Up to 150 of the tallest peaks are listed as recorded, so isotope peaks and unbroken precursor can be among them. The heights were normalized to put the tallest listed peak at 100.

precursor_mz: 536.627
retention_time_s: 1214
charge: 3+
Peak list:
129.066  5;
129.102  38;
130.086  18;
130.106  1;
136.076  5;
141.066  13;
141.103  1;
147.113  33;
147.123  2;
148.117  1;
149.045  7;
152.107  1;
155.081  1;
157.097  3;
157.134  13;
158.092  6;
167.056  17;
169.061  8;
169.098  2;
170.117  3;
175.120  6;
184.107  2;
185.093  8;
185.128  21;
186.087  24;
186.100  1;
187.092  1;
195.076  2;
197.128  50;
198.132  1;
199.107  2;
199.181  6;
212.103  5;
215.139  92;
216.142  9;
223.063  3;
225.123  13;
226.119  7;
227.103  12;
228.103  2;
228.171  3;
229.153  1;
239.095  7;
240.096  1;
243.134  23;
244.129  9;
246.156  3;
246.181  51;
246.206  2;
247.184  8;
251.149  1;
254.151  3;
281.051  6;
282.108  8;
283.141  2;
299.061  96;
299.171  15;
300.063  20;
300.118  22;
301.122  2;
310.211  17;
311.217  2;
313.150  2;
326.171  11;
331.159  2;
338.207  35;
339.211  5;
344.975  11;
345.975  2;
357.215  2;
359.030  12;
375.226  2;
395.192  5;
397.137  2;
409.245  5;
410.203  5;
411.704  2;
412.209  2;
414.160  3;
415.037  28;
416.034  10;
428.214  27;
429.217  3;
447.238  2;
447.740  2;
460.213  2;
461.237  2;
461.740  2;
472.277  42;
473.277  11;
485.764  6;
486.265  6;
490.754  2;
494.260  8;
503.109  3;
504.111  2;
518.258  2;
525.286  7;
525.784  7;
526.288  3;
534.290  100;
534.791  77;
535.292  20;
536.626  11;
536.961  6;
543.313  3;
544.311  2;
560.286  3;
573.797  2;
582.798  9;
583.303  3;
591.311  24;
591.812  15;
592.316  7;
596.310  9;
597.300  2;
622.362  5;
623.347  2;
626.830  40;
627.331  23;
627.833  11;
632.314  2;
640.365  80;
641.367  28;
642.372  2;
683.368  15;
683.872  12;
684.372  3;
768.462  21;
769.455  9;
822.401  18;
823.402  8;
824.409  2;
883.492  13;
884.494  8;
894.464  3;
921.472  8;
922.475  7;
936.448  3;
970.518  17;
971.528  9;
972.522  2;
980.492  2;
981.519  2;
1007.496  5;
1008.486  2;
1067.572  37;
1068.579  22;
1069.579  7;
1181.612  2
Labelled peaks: no ion series assigned
First choice: not identified

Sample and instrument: The protein sample was treated with trypsin for digestion. Data acquired on Q Exactive.